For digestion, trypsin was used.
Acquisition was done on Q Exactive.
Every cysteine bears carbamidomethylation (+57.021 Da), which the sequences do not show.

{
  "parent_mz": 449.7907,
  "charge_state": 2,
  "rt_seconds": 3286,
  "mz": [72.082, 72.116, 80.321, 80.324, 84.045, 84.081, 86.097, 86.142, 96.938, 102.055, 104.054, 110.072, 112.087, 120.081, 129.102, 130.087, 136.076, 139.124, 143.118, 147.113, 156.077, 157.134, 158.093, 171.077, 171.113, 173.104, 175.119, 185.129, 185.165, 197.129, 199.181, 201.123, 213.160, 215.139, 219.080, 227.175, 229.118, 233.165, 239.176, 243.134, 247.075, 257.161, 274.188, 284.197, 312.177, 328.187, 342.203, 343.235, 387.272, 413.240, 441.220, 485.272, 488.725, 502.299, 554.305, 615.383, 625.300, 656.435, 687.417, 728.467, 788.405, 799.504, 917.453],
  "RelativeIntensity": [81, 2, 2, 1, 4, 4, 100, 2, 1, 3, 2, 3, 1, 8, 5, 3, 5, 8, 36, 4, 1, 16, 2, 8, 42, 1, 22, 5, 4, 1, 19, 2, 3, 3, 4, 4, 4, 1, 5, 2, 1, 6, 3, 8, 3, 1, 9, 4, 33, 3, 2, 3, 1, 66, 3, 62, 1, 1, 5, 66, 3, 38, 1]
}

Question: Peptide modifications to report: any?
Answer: None.

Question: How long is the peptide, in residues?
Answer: 8 amino acid residues.

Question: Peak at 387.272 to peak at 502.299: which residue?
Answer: The gap equals 115.027 and corresponds to aspartate (D), which has a residue mass of 115.027.

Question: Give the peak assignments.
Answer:
y1 +R: 175.119
y2 +V: 274.188
y3 +I: 387.272
y4 +D: 502.299
y5 +I: 615.383
y6 +L: 728.467
y7 +A: 799.504
b2 +VA: 171.113
b3 +L: 284.197
y1-NH3: 158.093
y2-NH3: 257.161
y4-NH3: 485.272
a2: 143.118
int AL-CO: 157.134
int AL: 185.129
int IV-CO: 185.165
int LI-CO: 199.181
int ID-CO: 201.123
int IV: 213.160
int LI: 227.175
int ID: 229.118
int DIV: 328.187
int LID: 342.203
int ALID: 413.240
imm(V): 72.082
imm(L/I): 86.097
imm(R-NH3): 112.087

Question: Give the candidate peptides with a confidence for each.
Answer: VALIDIVR
Probability: 0.99